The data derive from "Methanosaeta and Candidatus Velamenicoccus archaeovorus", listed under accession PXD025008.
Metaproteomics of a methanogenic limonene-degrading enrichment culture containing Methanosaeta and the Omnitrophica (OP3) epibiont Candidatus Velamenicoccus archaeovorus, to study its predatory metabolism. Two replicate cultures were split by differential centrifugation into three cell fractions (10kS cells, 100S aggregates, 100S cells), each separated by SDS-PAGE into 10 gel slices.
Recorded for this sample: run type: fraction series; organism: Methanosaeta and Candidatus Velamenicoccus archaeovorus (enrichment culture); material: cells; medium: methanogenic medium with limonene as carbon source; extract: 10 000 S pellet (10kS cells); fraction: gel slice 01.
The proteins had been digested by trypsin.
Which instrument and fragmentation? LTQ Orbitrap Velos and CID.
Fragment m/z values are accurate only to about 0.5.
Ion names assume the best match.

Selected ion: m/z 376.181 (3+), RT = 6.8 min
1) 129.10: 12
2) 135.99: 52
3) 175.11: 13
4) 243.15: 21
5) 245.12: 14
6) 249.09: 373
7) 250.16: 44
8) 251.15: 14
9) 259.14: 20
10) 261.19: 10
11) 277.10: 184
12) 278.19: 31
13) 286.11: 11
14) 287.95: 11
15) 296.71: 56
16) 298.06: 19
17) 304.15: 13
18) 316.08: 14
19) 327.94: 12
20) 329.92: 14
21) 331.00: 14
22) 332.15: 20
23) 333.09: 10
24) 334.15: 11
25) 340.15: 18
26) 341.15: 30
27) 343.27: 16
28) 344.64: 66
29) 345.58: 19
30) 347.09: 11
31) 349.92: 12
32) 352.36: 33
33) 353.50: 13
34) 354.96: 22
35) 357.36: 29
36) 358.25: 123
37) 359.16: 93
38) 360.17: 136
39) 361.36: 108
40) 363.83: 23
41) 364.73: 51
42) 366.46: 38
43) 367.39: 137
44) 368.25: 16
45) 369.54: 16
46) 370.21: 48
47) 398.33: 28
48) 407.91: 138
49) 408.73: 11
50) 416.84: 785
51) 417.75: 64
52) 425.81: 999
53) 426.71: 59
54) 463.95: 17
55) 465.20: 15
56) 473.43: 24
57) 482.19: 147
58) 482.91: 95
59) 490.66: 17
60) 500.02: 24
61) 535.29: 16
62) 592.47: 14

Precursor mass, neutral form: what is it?
That works out to 1125.521 Da: (m/z − 1.00728) × 3.

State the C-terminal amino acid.
Lysine, written K.

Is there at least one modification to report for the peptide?
No.

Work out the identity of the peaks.
y(4) at 398.33; y(8)++ at 425.81; b(2) +YI at 277.10; y(3)-H2O at 243.15; y(8)-H2O++ at 416.84; a(2) at 249.09

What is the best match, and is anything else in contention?
YIEEGHHGGK
Conf.: 99%
Close rivals: none

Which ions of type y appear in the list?
y4 and y8.

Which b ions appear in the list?
b2.

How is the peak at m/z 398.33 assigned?
That peak, m/z 398.33, is y(4): the last 4 residues (HGGK), charge 1+.

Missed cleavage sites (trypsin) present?
Missed sites: 0.